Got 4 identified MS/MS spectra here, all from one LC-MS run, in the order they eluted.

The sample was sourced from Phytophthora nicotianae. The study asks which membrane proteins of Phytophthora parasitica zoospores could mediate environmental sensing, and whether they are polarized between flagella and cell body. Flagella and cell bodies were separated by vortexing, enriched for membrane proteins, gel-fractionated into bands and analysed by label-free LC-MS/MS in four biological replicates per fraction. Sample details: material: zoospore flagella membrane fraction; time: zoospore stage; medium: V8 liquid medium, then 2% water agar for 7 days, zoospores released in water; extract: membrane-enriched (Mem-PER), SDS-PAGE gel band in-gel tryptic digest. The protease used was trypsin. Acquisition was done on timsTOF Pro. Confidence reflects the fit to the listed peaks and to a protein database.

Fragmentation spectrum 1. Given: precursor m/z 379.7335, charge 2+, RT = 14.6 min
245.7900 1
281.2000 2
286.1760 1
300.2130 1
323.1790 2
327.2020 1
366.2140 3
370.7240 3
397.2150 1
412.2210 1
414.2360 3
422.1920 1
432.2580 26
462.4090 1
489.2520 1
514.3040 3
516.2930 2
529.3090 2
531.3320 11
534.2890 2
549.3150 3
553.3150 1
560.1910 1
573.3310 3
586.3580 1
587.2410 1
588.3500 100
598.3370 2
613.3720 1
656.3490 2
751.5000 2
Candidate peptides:
* GLGVGISR - probable, 90%
Cleavages seen: 3 of 7
Identified fragments: 327.2020: b4 | 366.2140: b5-H2O | 370.7240: parent-H2O^2+ | 432.2580: y4 | 514.3040: y5-NH3 | 531.3320: y5 | 588.3500: y6

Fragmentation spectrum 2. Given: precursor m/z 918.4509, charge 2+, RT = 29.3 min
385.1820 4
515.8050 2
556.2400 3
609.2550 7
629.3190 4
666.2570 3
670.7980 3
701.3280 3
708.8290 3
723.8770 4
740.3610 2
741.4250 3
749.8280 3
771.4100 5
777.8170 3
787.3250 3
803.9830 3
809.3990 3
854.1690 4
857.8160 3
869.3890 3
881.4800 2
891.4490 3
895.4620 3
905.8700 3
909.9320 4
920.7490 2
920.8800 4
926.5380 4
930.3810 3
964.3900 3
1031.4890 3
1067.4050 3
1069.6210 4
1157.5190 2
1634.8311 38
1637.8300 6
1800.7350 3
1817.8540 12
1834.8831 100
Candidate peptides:
* NSPM[Oxidation]YGTGSAILELNPR - probable, 90%
Cleavages seen: 4 of 16
Identified fragments: 666.2570: b6 | 741.4250: y6 | 809.3990: y15-NH3^2+ | 909.9320: parent-NH3^2+ | 964.3900: b10-H2O | 1069.6210: y10 | 1634.8311: y15

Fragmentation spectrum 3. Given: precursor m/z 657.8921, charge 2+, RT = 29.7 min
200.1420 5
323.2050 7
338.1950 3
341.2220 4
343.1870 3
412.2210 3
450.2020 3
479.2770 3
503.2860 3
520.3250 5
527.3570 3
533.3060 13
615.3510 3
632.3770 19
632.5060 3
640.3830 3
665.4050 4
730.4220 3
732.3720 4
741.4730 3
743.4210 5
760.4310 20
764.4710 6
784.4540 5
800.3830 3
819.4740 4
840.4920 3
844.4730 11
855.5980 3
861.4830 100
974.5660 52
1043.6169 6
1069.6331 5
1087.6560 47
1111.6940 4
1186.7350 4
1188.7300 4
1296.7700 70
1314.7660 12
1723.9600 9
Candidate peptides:
* QVLLTQVSSLAR - confident, 99%
Cleavages seen: 8 of 11
Identified fragments: 200.1420: a2 | 323.2050: b3-H2O | 341.2220: b3 | 479.2770: y9-NH3^2+ | 533.3060: y5 | 615.3510: y6-NH3 | 632.3770: y6 | 665.4050: b6-H2O | 743.4210: y7-NH3 | 760.4310: y7 | 764.4710: b7-H2O | 844.4730: y8-NH3 | 861.4830: y8 | 974.5660: y9 | 1069.6331: b10 | 1087.6560: y10 | 1186.7350: y11

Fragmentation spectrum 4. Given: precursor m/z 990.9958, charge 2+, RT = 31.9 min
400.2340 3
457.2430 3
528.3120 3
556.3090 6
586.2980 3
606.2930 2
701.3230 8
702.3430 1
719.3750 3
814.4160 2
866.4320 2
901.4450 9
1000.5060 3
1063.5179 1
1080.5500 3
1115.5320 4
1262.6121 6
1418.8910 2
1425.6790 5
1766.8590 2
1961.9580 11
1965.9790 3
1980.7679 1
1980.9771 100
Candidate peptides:
* ITNQVYFDVSIDGEPAGR - confident, 99%
Cleavages seen: 11 of 17; Taxon: Phytophthora nicotianae
Identified fragments: 400.2340: y4 | 457.2430: b4 | 556.3090: b5 | 586.2980: y6 | 701.3230: y7 | 702.3430: b6-NH3 | 719.3750: b6 | 814.4160: y8 | 866.4320: b7 | 901.4450: y9 | 1000.5060: y10 | 1063.5179: b9-NH3 | 1080.5500: b9 | 1115.5320: y11 | 1262.6121: y12 | 1425.6790: y13 | 1766.8590: y16 | 1980.9771: parent